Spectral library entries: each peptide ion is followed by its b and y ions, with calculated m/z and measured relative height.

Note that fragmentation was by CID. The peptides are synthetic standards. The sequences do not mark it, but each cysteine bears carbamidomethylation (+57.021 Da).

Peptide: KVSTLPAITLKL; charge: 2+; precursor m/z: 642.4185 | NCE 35
228.171	6	b2
260.197	15	y2
313.697	4	b6++
315.203	3	b3
373.281	6	y3
405.758	1	b8++
416.250	4	b4
456.282	8	b9++
474.329	19	y4
485.321	3	y9++
512.824	7	b10++
528.837	8	y10++
529.334	45	b5
576.871	29	b11++
578.371	4	y11++
587.413	10	y5
626.387	4	b6
658.450	2	y6
697.424	9	b7
755.503	90	y7
810.508	33	b8
868.587	13	y8
911.556	34	b9
969.634	12	y9
1024.640	100	b10
1056.666	89	y10
1152.735	2	b11
1155.735	45	y11

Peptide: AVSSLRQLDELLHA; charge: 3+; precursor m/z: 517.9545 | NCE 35
171.113	6	b2
258.145	1	b3
340.198	2	y3
405.721	2	y7++
428.256	5	b8++
453.282	3	y4
458.261	1	b5
485.769	4	b9++
547.801	6	y9++
550.291	1	b10++
582.325	3	y5
604.343	6	y10++
606.833	2	b11++
647.859	10	y11++
663.375	7	b12++
691.375	100	y12++
697.352	7	y6
731.904	6	b13++
740.910	1	y13++
810.436	1	y7

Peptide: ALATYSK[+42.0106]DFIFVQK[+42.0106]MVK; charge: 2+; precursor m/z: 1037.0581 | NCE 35
357.213	1	b4
377.222	8	y3
520.277	3	b5
547.327	20	y4
607.309	1	b6
648.855	2	y10++
675.386	53	y5
699.869	1	b12++
733.907	3	y11++
763.898	1	b13++
774.454	34	y6
777.414	11	b7
848.951	19	b14++
858.955	7	y13++
892.441	13	b8
909.479	14	y14++
914.471	10	b15++
921.523	100	y7
944.997	8	y15++
964.005	3	b16++
1001.540	6	y16++
1039.510	2	b9
1152.594	22	b10
1181.675	20	y9
1296.702	37	y10
1299.662	11	b11
1398.730	15	b12
1466.808	11	y11
1526.789	8	b13
1553.840	27	y12
1696.895	5	b14
1716.903	6	y13
1827.935	2	b15
1927.003	3	b16

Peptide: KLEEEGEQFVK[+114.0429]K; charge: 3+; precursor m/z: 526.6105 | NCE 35
242.186	3	b2
244.663	2	y3++
315.161	3	b5++
318.197	10	y4++
343.671	1	b6++
371.229	12	b3
382.227	8	y5++
389.251	29	y2
408.193	12	b7++
446.748	2	y6++
472.222	11	b8++
475.259	5	y7++
488.319	100	y3
500.271	10	b4
539.780	2	y8++
545.756	12	b9++
595.290	8	b10++
604.301	3	y9++
629.314	15	b5
635.388	63	y4
668.823	7	y10++
686.336	12	b6
716.359	16	b11++
725.365	11	y11++
763.446	11	y5
815.378	29	b7
943.437	18	b8
1090.505	4	b9
1189.573	2	b10

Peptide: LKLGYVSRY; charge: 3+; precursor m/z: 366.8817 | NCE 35
182.081	5	y1
213.111	4	y3++
242.186	5	b2
262.645	17	y4++
288.181	14	b5++
338.182	31	y2
344.177	5	y5++
412.292	2	b4
425.214	100	y3
429.229	23	y7++
459.282	6	b8++
493.277	39	y8++
524.283	20	y4
575.355	17	b5
674.424	2	b6
687.346	1	y5

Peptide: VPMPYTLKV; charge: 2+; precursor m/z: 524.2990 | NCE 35
197.128	6	b2
246.181	3	y2
328.169	5	b3
360.718	5	y6++
425.222	2	b4
426.238	19	y7++
460.313	1	y4
465.760	3	b8++
474.765	100	y8++
588.285	2	b5
623.376	2	y5
689.333	1	b6
720.429	53	y6
802.417	14	b7
851.470	18	y7
930.512	4	b8
948.522	7	y8

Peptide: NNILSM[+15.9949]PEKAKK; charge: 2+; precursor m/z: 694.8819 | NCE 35
229.093	44	b2
275.208	11	y2
342.177	100	b3
346.245	17	y3
455.261	22	b4
474.340	22	y4
524.297	11	y9++
542.293	6	b5
580.839	28	y10++
621.829	28	b11++
637.860	11	y11++
700.435	22	y6
847.471	22	y7
915.424	11	b8
934.503	83	y8
1043.519	11	b9
1047.587	83	y9
1114.556	39	b10
1160.671	11	y10
1242.651	33	b11

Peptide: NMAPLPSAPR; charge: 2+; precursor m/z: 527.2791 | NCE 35
246.091	29	b2
272.172	1	y2
317.128	45	b3
369.219	4	y7++
404.737	14	y8++
737.430	100	y7
808.468	21	y8

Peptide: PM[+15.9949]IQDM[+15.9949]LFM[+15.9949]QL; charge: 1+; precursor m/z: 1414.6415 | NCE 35
407.196	2	y3
486.238	14	b4
554.264	5	y4
601.265	22	b5
667.348	5	y5
748.300	9	b6
814.384	33	y6
861.384	26	b7
929.411	14	y7
1008.453	59	b8
1057.469	13	y8
1155.488	69	b9
1170.553	25	y9
1283.547	100	b10
1317.589	4	y10